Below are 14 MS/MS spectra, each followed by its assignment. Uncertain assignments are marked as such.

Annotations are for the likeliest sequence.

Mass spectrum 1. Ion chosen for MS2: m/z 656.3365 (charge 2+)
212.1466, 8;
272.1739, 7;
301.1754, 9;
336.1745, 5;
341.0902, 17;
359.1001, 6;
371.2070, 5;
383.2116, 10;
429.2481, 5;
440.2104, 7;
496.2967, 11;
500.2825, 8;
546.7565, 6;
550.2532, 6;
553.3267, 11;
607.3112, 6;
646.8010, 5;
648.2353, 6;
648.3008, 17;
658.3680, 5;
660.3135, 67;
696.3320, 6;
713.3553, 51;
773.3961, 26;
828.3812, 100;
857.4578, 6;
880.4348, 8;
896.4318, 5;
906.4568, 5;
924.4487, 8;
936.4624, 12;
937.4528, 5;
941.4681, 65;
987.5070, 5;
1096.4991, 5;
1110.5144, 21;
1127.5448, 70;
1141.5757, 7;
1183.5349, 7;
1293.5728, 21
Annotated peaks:
* 828.3812 = y7
* 1127.5448 = y9
* 941.4681 = y8
* 713.3553 = y6
* 1110.5144 = y9-NH3
* 496.2967 = y4
* 553.3267 = y5
* 383.2116 = y3
* 924.4487 = y8-NH3
* 696.3320 = y6-NH3
* 371.2070 = b3
Best candidate: AIWIDC[+57.0215]GIHAR (0.99)
Chemical formula: C58H90N18O15S
Precursor mass error: +2.3 ppm
Cleavages seen: 7 of 10
Peptide ends: one end was not made by the enzyme
Residues whose order the peaks leave open: A1-I2, H9-R11

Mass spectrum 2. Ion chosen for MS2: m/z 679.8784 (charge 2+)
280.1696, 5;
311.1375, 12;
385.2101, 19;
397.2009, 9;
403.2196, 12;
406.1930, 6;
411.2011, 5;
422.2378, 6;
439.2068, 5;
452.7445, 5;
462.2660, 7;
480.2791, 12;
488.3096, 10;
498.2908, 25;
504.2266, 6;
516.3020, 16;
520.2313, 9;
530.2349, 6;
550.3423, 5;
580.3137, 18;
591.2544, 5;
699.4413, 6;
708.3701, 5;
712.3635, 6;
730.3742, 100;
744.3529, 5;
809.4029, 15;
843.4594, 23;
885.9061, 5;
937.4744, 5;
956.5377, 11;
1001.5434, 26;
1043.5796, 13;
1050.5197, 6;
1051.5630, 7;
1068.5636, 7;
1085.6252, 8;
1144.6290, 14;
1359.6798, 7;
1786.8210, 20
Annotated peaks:
* 730.3742 = y7
* 498.2908 = b5-H2O
* 843.4594 = y8
* 385.2101 = b4-H2O
* 516.3020 = b5
* 1144.6290 = y11
* 1043.5796 = y10
* 403.2196 = b4
* 956.5377 = y9
* 488.3096 = a5
* 520.2313 = y5
* 1051.5630 = b10-NH3
* 422.2378 = y8++
* 712.3635 = y7-H2O
* 406.1930 = y4
Best candidate: ITTSLLPINN[+0.9840]GSK (0.95)
Chemical formula: C59H103N15O21
Precursor mass error: -2.2 ppm
Cleavages seen: 7 of 12
Residues whose order the peaks leave open: I1-T2, P7-I8, N10-K13

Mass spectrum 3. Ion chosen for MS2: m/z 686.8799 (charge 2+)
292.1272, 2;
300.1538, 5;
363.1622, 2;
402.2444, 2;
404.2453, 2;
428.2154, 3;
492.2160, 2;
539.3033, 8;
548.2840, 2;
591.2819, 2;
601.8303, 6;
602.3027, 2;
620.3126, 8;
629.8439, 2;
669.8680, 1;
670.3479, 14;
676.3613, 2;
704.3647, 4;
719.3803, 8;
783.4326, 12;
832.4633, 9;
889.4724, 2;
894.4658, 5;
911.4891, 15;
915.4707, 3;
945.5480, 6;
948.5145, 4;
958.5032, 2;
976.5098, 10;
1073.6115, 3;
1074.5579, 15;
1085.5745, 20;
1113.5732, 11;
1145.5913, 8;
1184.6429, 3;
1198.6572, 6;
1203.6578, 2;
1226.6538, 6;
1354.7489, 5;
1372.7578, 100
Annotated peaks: no ion series assigned
Best candidate: unassigned

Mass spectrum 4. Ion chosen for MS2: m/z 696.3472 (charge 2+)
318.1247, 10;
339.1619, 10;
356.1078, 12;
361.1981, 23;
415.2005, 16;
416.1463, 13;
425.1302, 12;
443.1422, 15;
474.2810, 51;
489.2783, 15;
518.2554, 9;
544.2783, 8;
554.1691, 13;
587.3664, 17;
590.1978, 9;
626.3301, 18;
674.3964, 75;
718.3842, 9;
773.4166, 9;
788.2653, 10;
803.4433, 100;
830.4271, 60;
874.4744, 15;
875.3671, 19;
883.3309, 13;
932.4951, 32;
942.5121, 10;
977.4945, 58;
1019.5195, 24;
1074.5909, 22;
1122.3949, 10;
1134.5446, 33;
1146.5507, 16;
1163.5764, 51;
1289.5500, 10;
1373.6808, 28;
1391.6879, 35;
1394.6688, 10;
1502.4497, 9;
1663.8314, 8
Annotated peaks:
* 830.4271 = y7
* 977.4945 = y8
* 1163.5764 = y9
* 1391.6879 = precursor
* 415.2005 = b3
* 1146.5507 = y9-NH3
* 489.2783 = y4
Best candidate: EVWFGFHQSVR (0.99)
Chemical formula: C66H90N18O16
Precursor mass error: +1.2 ppm
Cleavages seen: 4 of 10
Residues whose order the peaks leave open: E1-V2, G5-H7, Q8-R11

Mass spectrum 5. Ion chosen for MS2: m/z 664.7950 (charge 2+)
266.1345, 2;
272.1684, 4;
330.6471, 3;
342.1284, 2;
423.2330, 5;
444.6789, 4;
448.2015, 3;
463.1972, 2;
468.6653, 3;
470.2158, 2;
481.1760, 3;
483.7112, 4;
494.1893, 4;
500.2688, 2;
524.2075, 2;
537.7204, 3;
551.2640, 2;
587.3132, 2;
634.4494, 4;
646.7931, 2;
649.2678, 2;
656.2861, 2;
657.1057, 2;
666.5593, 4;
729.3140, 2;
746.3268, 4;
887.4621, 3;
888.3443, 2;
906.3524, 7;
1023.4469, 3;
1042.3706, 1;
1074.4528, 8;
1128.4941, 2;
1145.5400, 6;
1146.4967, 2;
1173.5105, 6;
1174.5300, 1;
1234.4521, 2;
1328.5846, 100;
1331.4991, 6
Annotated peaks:
* 1328.5846 = precursor
* 1074.4528 = b9
* 906.3524 = b7
* 1173.5105 = b10
* 423.2330 = y4
* 746.3268 = b6
* 444.6789 = b7-H2O++
* 537.7204 = b9++
* 656.2861 = precursor-NH3++
* 888.3443 = b7-H2O
Best candidate: RVDQC[+57.0215]SC[+57.0215]PAVH (0.70) or something unlisted (0.30)

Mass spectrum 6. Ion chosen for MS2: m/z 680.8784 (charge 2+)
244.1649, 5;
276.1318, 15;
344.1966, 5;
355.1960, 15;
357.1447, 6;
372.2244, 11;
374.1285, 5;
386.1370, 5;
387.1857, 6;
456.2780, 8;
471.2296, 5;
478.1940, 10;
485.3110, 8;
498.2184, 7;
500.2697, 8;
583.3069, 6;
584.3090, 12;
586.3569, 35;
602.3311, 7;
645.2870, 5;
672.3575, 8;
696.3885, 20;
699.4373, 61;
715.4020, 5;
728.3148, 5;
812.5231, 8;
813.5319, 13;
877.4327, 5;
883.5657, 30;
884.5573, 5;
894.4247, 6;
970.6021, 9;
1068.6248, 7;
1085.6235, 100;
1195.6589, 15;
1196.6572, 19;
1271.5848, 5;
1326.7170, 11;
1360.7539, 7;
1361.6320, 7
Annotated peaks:
* 1085.6235 = y10
* 699.4373 = y6
* 586.3569 = y5
* 883.5657 = y8
* 1196.6572 = y11-NH3
* 355.1960 = y3-NH3
* 276.1318 = b2
* 1195.6589 = y11-H2O
* 372.2244 = y3
* 478.1940 = b4
* 970.6021 = y9
* 812.5231 = y7
* 672.3575 = precursor-NH3++
* 485.3110 = y4
* 1360.7539 = precursor
* 387.1857 = int(N[+0.9840]SAI)
* 645.2870 = b6-NH3
* 374.1285 = b3-NH3
* 244.1649 = y2
Best candidate: FQN[+0.9840]SAILTIQPK (0.99)
Chemical formula: C62H101N15O19
Precursor mass error: +1.8 ppm
Cleavages seen: 9 of 11
Residues whose order the peaks leave open: F1-Q2, P11-K12

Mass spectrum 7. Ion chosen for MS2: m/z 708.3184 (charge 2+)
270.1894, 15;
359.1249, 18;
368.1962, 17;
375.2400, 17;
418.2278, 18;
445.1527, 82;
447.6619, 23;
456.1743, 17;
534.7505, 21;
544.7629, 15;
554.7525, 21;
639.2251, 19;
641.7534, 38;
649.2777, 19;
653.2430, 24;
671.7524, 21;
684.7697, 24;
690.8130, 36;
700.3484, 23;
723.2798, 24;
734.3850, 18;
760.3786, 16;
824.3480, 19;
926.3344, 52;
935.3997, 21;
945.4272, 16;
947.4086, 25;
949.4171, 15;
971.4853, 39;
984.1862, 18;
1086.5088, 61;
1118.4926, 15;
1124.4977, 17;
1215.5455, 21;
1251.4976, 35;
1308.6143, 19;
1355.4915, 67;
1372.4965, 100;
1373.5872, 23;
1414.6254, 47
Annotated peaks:
* 445.1527 = b4
* 1086.5088 = y9
* 971.4853 = y8
* 534.7505 = y9-H2O++
* 1215.5455 = y10
* 639.2251 = b6-NH3
* 456.1743 = int(EDPN)
* 760.3786 = y6
Best candidate: [+26.0157]-SSEDPNEDIVER (0.30) or something unlisted (0.70)

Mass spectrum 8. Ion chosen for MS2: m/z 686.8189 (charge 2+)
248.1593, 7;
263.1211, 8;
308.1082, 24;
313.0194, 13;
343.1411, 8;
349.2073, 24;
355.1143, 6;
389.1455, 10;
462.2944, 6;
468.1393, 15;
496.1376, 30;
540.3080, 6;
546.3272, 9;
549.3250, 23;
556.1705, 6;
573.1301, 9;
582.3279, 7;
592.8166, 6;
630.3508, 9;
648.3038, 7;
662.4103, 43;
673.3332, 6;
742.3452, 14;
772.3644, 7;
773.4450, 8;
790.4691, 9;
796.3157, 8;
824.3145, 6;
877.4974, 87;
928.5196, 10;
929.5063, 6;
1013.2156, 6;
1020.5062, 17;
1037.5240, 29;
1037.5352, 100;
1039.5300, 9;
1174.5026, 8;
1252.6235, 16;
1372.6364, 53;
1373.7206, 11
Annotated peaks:
* 877.4974 = y8
* 1372.6364 = precursor
* 662.4103 = y6
* 496.1376 = b3
* 1037.5240 = y9
* 349.2073 = y3
* 308.1082 = a2
* 549.3250 = y5
* 1020.5062 = y9-NH3
* 468.1393 = a3
* 790.4691 = y7
* 773.4450 = y7-NH3
* 796.3157 = a6
* 248.1593 = y2
* 462.2944 = y4
* 824.3145 = b6
Best candidate: C[+119.0041]IC[+57.0215]SQLSLTTK (0.85) or something unlisted (0.15)
Chemical formula: C54H97N15O20S3
Precursor mass error: +2.6 ppm
Cleavages seen: 8 of 10
Residues whose order the peaks leave open: C1-I2, T10-K11

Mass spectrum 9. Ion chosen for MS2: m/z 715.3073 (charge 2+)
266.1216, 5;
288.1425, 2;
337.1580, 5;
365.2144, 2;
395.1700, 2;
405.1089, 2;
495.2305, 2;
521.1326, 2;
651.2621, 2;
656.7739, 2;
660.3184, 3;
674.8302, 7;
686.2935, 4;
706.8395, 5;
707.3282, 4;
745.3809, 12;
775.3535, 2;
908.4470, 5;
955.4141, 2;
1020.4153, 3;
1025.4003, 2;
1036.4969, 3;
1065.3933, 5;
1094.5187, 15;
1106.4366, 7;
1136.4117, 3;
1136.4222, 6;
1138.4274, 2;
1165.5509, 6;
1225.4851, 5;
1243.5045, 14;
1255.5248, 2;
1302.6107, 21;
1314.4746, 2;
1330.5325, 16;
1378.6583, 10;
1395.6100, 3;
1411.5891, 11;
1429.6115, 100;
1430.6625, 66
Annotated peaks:
* 1330.5325 = y11
* 1243.5045 = y10
* 1106.4366 = y9
* 1136.4222 = b10
* 1065.3933 = b9
* 1225.4851 = y10-H2O
* 365.2144 = y3
* 656.7739 = y11-H2O++
* 775.3535 = y6
Best candidate: VSHSEDDC[+57.0215]LAFK with a sodium ion in place of a proton (+21.982 Da); the site is not settled (0.90)

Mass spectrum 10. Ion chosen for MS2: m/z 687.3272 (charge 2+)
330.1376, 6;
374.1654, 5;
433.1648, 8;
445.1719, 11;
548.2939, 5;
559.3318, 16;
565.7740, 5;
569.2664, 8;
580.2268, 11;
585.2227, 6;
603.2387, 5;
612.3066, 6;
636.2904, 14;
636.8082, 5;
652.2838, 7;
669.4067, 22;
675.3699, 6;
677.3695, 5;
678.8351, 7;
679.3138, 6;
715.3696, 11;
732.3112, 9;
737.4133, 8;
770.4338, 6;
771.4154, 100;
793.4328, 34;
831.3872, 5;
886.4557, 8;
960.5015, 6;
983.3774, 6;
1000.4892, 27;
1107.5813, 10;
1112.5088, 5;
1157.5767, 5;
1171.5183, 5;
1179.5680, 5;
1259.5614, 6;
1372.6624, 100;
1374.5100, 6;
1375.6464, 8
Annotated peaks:
* 771.4154 = y6
* 1000.4892 = y8
* 559.3318 = y4
* 445.1719 = int(SQND)
* 886.4557 = y7
* 585.2227 = b6-H2O
* 983.3774 = b9-H2O
* 374.1654 = b4
* 603.2387 = b6
Best candidate: GTSQNDPN[+0.9840]WVVR (0.75) or something unlisted (0.25)

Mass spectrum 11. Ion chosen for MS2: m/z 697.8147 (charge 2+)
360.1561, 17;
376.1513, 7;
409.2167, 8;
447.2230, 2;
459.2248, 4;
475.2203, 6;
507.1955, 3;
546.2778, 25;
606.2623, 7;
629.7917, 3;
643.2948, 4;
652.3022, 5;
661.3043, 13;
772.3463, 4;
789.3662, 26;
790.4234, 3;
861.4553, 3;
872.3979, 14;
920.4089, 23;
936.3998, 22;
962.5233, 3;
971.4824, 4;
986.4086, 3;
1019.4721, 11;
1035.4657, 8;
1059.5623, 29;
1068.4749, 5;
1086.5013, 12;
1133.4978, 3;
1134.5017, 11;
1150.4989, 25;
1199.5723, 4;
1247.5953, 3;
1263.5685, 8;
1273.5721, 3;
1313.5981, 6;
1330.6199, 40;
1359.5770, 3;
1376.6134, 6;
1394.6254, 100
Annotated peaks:
* 1394.6254 = precursor
* 789.3662 = y6
* 546.2778 = y4
* 920.4089 = y7
* 661.3043 = y5
* 1019.4721 = y8
* 1134.5017 = y9
* 409.2167 = y3
* 376.1513 = b3
* 606.2623 = b5
* 475.2203 = b4
* 459.2248 = int(LDVM)
* 643.2948 = y5-H2O
* 772.3463 = y6-NH3
* 1133.4978 = b9
* 1247.5953 = y10
* 986.4086 = b8
Best candidate: M[+15.9949]LDVMQDHFSR (0.60) or MLDVM[+15.9949]QDHFSR (0.40)

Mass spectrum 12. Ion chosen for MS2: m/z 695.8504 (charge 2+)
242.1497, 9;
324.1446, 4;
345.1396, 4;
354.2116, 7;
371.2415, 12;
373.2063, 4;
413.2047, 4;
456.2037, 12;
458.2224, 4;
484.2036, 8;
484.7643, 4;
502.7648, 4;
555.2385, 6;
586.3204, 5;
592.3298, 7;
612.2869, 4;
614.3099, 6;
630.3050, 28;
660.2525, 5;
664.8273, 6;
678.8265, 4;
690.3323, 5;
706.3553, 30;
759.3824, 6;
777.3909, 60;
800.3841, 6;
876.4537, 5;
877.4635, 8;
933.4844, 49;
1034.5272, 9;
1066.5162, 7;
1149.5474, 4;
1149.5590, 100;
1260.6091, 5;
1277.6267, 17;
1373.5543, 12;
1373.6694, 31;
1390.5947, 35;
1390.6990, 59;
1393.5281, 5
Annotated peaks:
* 1149.5590 = y11
* 777.3909 = y7
* 1390.6990 = precursor
* 933.4844 = y9
* 706.3553 = y6
* 630.3050 = y12-H2O++
* 1277.6267 = y12
* 371.2415 = y3
* 1034.5272 = y10
* 242.1497 = b2
* 354.2116 = y3-NH3
* 759.3824 = y7-H2O
* 800.3841 = b8
* 614.3099 = b6
* 876.4537 = y8
* 586.3204 = a6
* 1260.6091 = y12-NH3
* 458.2224 = b4
* 345.1396 = int(QN[+0.9840]T)
Best candidate: LQN[+0.9840]TGVADGYPVR (0.99)
Chemical formula: C60H95N17O21
Precursor mass error: -1.9 ppm
Cleavages seen: 9 of 12
Residues whose order the peaks leave open: G9-Y10, P11-R13

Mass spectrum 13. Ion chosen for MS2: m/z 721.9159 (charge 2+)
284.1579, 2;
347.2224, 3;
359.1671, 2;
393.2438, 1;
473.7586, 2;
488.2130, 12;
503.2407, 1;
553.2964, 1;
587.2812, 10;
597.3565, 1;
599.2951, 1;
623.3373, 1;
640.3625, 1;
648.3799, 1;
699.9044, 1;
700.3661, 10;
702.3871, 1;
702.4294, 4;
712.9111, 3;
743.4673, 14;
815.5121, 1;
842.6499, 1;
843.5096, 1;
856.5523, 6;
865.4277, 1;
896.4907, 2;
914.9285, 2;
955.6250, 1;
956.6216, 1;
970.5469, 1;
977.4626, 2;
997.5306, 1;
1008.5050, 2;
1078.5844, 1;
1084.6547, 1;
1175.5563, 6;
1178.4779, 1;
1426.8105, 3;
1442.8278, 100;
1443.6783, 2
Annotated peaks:
* 1442.8278 = precursor
* 743.4673 = y7
* 700.3661 = b6
* 587.2812 = b5
* 856.5523 = y8
* 712.9111 = precursor-H2O++
* 359.1671 = b3
* 997.5306 = b9
* 1084.6547 = y10
Best candidate: [+26.0157]-FGQDIISPLLSVK (0.35) or something unlisted (0.65)

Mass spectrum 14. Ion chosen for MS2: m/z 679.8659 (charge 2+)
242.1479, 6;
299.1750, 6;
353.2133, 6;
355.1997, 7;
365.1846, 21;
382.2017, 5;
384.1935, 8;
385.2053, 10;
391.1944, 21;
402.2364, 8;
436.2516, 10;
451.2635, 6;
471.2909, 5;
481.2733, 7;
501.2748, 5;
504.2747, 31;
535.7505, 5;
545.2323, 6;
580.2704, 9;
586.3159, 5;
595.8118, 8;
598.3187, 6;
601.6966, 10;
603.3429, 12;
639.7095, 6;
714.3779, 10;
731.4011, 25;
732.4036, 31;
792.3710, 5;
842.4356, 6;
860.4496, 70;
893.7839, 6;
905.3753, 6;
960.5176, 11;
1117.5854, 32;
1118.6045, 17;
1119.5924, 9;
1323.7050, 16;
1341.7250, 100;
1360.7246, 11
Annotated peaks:
* 860.4496 = y7
* 1117.5854 = y10
* 504.2747 = y4
* 731.4011 = y6
* 391.1944 = y3
* 603.3429 = y5
* 714.3779 = y6-NH3
* 481.2733 = b5-H2O
* 299.1750 = b3
* 242.1479 = b2
* 842.4356 = y7-H2O
* 382.2017 = b4-H2O
* 586.3159 = y5-NH3
Best candidate: QLGTVQ[+0.9840]QVISER (0.98)
Chemical formula: C57H99N17O21
Precursor mass error: -2.1 ppm
Cleavages seen: 7 of 11
Residues whose order the peaks leave open: Q1-L2, T4-V5, S10-R12

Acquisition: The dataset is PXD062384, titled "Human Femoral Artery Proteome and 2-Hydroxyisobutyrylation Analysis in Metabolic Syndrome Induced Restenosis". In terms of species, the sample is from Homo sapiens. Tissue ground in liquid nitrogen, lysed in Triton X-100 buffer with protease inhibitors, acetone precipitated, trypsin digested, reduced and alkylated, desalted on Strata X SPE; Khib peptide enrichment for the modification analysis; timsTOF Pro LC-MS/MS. Proteins were cut into peptides with trypsin. The peptides were measured on timsTOF Pro. Fragments with a clear isotope pattern were recalculated as singly charged ions.